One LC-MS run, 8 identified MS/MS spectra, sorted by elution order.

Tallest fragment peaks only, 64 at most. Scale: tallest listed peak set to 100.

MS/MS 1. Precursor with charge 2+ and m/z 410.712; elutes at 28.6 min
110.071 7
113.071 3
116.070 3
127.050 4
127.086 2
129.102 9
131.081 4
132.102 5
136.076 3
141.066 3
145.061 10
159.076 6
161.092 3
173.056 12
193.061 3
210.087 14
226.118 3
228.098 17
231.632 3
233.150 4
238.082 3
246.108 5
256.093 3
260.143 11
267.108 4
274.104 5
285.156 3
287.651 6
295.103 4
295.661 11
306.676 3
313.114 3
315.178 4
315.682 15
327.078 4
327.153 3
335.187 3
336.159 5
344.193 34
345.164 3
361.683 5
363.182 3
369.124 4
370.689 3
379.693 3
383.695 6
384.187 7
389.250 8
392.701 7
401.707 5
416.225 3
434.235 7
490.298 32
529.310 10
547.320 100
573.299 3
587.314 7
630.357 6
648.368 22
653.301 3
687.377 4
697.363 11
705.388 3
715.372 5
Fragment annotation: 132.102: y1, 233.150: y2, 389.250: y3, 490.298: y4, 547.320: y5, 648.368: y6, 705.388: y7, 173.056: b2, 274.104: b3, 345.164: b7 2+, 529.310: y5-H2O, 630.357: y6-H2O, 315.682: y6-H2O 2+, 687.377: y7-H2O, 344.193: y7-H2O 2+, 256.093: b3-H2O, 313.114: b4-H2O, 336.159: b7-H2O 2+, 145.061: a2, 246.108: a3, 401.707: prec-H2O 2+, 131.081: internal GT-CO, 141.066: internal GT-H2O, 159.076: internal GT, 315.178: internal GTR, 416.225: internal TGTR
ID: DGTGTRTI
Confidence: secure
Alternative assignments: none in contention
Theoretical neutral mass: 819.4086 Da
Bonds covered: 7 of 7
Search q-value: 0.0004
Taxon: Homo sapiens

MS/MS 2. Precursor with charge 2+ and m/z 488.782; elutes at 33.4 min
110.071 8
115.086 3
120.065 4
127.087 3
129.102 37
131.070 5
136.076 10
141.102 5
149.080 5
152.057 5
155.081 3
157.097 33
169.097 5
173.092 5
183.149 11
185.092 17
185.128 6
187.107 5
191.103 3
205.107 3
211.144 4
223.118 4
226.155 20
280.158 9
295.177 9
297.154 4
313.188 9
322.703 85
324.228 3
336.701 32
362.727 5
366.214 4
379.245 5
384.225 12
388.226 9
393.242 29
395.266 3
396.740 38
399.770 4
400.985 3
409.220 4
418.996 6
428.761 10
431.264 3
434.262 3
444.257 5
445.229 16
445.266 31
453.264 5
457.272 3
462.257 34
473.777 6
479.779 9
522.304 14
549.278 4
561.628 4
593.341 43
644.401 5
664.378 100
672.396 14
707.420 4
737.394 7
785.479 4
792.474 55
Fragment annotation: 409.220: y3, 522.304: y4, 593.341: y5, 664.378: y6, 792.474: y7, 396.740: y7 2+, 445.266: y8 2+, 185.092: b2, 313.188: b3, 384.225: b4, 362.727: b7 2+, 444.257: b8 2+, 388.226: y7-NH3 2+, 295.177: b3-H2O, 366.214: b4-H2O, 707.420: b7-NH3, 157.097: a2, 479.779: prec-H2O 2+, 185.128: internal AL, 226.155: internal PK, 136.076: imm. Y
ID: SPKAALRYA
Confidence: secure
Alternative assignments: none in contention
Theoretical neutral mass: 975.5502 Da
Bonds covered: 8 of 8
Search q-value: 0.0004
Taxon: Homo sapiens

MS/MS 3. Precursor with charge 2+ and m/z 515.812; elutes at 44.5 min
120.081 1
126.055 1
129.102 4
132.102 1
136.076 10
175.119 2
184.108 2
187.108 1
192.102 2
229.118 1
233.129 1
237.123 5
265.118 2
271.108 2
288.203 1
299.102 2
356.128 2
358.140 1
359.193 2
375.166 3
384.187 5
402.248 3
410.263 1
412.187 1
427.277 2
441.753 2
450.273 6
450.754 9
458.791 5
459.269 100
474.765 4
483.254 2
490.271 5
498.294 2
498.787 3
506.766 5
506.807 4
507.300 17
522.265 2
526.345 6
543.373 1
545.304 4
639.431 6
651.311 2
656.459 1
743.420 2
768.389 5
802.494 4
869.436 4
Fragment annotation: 132.102: y1, 288.203: y2, 543.373: y4, 656.459: y5, 410.263: y6 2+, 458.791: y7 2+, 375.166: b3, 743.420: b6, 427.277: y3-NH3, 526.345: y4-NH3, 639.431: y5-NH3, 802.494: y6-NH3, 358.140: b3-NH3, 441.753: b7-NH3 2+, 184.108: a2, 506.807: prec-H2O 2+, 507.300: prec-NH3 2+, 136.076: imm. Y
ID: NPYLVRRI
Confidence: secure
Alternative assignments: none in contention
Theoretical neutral mass: 1029.6083 Da
Bonds covered: 6 of 7
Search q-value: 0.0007
Taxon: Homo sapiens
Probably co-isolated: YTDAVVHEV (2+), giving 265.118: b2, 384.187: y3, 483.254: y4, 768.389: y7, 869.436: y8

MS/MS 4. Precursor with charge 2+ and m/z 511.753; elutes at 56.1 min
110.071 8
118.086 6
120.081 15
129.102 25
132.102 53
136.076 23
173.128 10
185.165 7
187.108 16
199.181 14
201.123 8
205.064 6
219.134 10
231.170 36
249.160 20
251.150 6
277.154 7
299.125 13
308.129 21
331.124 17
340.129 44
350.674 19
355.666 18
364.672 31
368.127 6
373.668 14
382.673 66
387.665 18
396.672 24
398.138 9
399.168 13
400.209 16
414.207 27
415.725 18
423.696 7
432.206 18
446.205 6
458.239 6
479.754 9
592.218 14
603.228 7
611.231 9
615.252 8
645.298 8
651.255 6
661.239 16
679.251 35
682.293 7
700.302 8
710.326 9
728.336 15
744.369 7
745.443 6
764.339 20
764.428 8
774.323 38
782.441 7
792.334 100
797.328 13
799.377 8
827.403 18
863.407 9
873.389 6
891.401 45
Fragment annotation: 132.102: y1, 231.170: y2, 205.064: b2, 368.127: b3, 592.218: b5, 679.251: b6, 340.129: b6 2+, 792.334: b7, 396.672: b7 2+, 891.401: b8, 446.205: b8 2+, 615.252: b6-CH4SO, 661.239: b6-H2O, 331.124: b6-H2O 2+, 728.336: b7-CH4SO, 774.323: b7-H2O, 387.665: b7-H2O 2+, 827.403: b8-CH4SO, 873.389: b8-H2O, 651.255: a6, 764.339: a7, 863.407: a8, 479.754: prec-CH4SO 2+, 173.128: internal SL-CO, 201.123: internal SL, 110.071: imm. H, 136.076: imm. Y
ID: M[+15.9949]GYSHSLVI
Confidence: secure
Alternative assignments: none in contention
Theoretical neutral mass: 1021.4903 Da
Bonds covered: 6 of 8
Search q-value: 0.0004
Taxon: Homo sapiens

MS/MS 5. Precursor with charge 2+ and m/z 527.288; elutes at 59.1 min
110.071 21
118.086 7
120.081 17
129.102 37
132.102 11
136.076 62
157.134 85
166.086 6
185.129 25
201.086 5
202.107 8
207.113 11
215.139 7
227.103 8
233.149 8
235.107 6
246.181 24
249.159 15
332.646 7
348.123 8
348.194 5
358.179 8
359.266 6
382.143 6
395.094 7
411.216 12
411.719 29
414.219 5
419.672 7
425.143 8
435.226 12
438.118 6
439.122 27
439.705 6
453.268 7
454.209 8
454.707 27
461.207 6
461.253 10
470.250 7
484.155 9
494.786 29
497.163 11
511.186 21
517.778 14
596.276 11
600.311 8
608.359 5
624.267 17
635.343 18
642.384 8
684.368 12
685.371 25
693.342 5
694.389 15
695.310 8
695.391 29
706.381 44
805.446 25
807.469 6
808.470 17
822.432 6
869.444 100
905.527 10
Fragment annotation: 118.086: y1, 246.181: y2, 359.266: y3, 635.343: y5, 706.381: y6, 869.444: y7, 435.226: y7 2+, 185.129: b2, 348.194: b3, 695.310: b6, 642.384: y6-CH4SO, 805.446: y7-CH4SO, 157.134: a2, 348.123: internal AM[+15.9949]E, 382.143: internal YAM[+15.9949], 461.207: internal AM[+15.9949]EI, 511.186: internal YAM[+15.9949]E, 136.076: imm. Y
ID: ALYAM[+15.9949]EIKV
Confidence: secure
Alternative assignments: none in contention
Theoretical neutral mass: 1052.5576 Da
Bonds covered: 6 of 8
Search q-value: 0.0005
Taxon: Homo sapiens

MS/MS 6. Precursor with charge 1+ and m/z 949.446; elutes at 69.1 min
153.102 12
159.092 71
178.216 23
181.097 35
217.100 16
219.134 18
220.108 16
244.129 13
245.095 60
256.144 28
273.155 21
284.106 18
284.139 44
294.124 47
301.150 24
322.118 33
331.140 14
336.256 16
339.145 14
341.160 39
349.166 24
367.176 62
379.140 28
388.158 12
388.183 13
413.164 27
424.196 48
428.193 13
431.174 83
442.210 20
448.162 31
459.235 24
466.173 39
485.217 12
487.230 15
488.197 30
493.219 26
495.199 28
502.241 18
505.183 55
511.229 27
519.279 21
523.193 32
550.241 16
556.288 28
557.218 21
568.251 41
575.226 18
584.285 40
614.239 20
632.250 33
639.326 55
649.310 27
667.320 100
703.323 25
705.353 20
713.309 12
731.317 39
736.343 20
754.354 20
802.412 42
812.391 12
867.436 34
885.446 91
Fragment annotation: 219.134: y2, 519.279: y6, 705.353: y7, 802.412: y8, 245.095: b2, 431.174: b3, 488.197: b4, 575.226: b5, 632.250: b6, 731.317: b7, 181.097: b2-CH4SO, 367.176: b3-CH4SO, 424.196: b4-CH4SO, 511.229: b5-CH4SO, 557.218: b5-H2O, 568.251: b6-CH4SO, 614.239: b6-H2O, 667.320: b7-CH4SO, 713.309: b7-H2O, 754.354: b8-CH4SO, 217.100: a2, 703.323: a7, 885.446: prec-CH4SO, 244.129: internal SGV, 301.150: internal GSGV, 331.140: internal WGS, 341.160: internal PWG, 428.193: internal PWGS, 485.217: internal PWGSG, 584.285: internal PWGSGV, 159.092: imm. W
ID: M[+15.9949]PWGSGVSI
Confidence: secure
Alternative assignments: none in contention
Theoretical neutral mass: 948.4375 Da
Bonds covered: 7 of 8
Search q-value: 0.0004
Taxon: Homo sapiens

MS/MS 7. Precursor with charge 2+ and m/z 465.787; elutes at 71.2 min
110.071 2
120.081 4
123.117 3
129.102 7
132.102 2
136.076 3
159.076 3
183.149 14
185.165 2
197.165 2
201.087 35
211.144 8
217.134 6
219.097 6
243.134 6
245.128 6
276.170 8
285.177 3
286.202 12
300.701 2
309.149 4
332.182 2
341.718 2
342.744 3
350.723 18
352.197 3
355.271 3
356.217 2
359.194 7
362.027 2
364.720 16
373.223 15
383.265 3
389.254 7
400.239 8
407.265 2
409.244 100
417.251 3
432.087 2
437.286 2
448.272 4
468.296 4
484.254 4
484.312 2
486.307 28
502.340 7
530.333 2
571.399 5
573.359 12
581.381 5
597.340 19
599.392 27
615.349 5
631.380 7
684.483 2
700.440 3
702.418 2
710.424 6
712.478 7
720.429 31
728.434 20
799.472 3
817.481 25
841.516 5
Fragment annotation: 219.097: y2, 332.182: y3, 573.359: y5, 720.429: y6, 817.481: y7, 409.244: y7 2+, 211.144: b2, 486.307: b4, 599.392: b5, 712.478: b6, 841.516: b7, 201.087: y2-H2O, 702.418: y6-H2O, 799.472: y7-H2O, 400.239: y7-H2O 2+, 468.296: b4-H2O, 581.381: b5-H2O, 183.149: a2, 571.399: a5, 684.483: a6, 217.134: internal PF-CO, 243.134: internal IE, 245.128: internal PF, 276.170: internal FK, 355.271: internal KII, 356.217: internal IIE, 373.223: internal PFK, 389.254: internal FKI, 484.312: internal KIIE, 502.340: internal FKII, 728.434: internal PFKIIE, 120.081: imm. F
ID: LPFKIIEA
Confidence: secure
Alternative assignments: none in contention
Theoretical neutral mass: 929.5586 Da
Bonds covered: 7 of 7
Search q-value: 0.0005
Taxon: Homo sapiens

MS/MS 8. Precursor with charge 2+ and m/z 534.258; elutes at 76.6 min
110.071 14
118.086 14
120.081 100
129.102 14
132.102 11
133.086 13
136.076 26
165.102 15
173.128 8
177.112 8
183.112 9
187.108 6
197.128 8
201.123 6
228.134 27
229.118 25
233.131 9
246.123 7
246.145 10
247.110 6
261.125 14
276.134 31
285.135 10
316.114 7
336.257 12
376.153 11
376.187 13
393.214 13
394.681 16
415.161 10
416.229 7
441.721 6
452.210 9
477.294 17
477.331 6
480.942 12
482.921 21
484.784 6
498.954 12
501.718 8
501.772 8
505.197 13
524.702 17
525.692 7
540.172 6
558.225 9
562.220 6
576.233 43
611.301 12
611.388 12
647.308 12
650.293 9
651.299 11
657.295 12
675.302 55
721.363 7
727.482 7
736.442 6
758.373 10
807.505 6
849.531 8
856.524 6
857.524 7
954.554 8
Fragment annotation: 118.086: y1, 246.145: y2, 393.214: y3, 261.125: b2, 376.153: b3, 505.197: b4, 576.233: b5, 675.302: b6, 228.134: y2-H2O, 229.118: y2-NH3, 376.187: y3-NH3, 197.128: b2-CH4SO, 558.225: b5-H2O, 611.301: b6-CH4SO, 657.295: b6-H2O, 758.373: b7-CH4SO, 233.131: a2, 647.308: a6, 316.114: internal DEA, 120.081: imm. F
ID: M[+15.9949]LDEAVFQV
Confidence: secure
Alternative assignments: none in contention
Theoretical neutral mass: 1066.5005 Da
Bonds covered: 7 of 8
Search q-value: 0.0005
Taxon: Homo sapiens

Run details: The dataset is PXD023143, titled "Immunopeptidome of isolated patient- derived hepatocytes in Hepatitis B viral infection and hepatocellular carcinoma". The sample under study is from Homo sapiens. The sample: extract: HLA-I bound peptides (immunoprecipitation). The spectra come from peptides that were not subjected to protease digestion. Mass spectrometer Orbitrap Fusion Lumos, fragmentation HCD.